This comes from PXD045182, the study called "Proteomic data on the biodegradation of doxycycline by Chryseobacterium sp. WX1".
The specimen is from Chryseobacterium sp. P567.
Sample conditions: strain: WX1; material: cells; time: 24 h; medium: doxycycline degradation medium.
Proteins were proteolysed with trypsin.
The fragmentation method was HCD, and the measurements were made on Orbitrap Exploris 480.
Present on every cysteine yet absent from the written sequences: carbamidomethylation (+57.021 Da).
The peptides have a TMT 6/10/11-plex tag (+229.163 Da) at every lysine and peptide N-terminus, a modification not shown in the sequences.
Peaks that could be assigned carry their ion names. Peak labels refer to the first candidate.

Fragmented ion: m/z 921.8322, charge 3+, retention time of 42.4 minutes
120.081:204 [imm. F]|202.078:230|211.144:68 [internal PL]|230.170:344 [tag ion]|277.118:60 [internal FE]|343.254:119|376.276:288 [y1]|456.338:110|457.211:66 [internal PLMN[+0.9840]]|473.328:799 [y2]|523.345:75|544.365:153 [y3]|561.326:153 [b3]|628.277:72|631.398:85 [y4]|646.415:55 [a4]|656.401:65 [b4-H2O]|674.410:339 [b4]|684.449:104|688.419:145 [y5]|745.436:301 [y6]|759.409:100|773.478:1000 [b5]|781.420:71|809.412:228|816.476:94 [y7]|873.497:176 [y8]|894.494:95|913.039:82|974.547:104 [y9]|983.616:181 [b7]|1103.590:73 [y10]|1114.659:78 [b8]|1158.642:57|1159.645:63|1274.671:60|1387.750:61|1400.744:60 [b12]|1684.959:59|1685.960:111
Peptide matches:
1. MLSIVPLMN[+0.9840]GGGLFETGAGGSAPK (90%)
PTMs: deamidation on N9; Explained intensity: 74%; Bonds covered: 16 of 23; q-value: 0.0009; Order not shown by the fragments: M1-S3, P6-L7, N9-G12, L13-F14